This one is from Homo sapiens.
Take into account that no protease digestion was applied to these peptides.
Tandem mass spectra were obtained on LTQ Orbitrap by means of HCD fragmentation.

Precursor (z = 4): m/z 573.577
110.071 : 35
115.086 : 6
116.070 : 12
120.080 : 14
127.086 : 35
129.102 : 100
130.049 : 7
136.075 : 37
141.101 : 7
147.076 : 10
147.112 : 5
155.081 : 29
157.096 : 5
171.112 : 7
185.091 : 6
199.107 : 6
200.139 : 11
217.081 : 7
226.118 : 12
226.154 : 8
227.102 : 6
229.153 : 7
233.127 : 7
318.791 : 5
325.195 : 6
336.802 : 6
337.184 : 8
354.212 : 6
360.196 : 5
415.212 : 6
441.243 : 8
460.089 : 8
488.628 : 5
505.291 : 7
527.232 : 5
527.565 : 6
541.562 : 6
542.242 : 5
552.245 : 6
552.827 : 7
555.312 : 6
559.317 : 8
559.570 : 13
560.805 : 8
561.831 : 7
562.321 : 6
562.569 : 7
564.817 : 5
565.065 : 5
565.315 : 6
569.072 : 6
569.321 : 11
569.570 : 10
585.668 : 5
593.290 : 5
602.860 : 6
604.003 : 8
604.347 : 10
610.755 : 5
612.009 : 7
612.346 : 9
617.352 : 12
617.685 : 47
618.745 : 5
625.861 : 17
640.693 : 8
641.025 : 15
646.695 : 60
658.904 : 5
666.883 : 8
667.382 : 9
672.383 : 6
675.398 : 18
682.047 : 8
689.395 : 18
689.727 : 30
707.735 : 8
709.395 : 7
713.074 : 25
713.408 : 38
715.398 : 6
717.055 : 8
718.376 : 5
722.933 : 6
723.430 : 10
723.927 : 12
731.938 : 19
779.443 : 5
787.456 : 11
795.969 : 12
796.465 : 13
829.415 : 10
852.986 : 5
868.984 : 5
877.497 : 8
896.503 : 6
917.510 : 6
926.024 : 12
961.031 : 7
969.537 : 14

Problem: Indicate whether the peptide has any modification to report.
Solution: No reportable modification.

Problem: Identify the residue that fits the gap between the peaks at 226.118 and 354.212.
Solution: gap=128.094; residue=lysine (K); residue mass=128.095

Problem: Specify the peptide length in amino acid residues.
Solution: 20 residues in total.

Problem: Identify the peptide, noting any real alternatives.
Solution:
#1 GPAKSPYQLVLQHSRLRGRQ | very strong, 99%

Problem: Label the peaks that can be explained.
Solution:
110.07 → imm. H
127.09 → a2
130.05 → y1-NH3
136.08 → imm. Y
147.08 → y1
155.08 → b2
157.10 → int(SP-CO)
185.09 → int(SP)
200.14 → int(AK)
226.12 → b3
337.18 → b4-NH3
354.21 → b4
360.20 → y3
415.21 → b8++
441.24 → b5
505.29 → y8++
559.32 → y19++++
559.57 → y19++++ M+1
560.81 → y9-NH3++
569.07 → parent-H2O++++
569.32 → y9++
617.35 → y10-NH3++
617.69 → y15+++
625.86 → y10++
646.70 → y16+++
666.88 → y11-NH3++
667.38 → y11-NH3++ M+1
675.40 → y11++
689.40 → y17+++
689.73 → y17+++ M+1
713.07 → y18+++
713.41 → y18+++ M+1
722.93 → y12-H2O++
723.43 → y12-NH3++
723.93 → y12-NH3++ M+1
731.94 → y12++
787.46 → y13-NH3++
795.97 → y13++
796.47 → y13++ M+1
829.42 → b8
868.98 → y14-NH3++
877.50 → y14++
917.51 → y15-NH3++
926.02 → y15++
961.03 → y16-NH3++
969.54 → y16++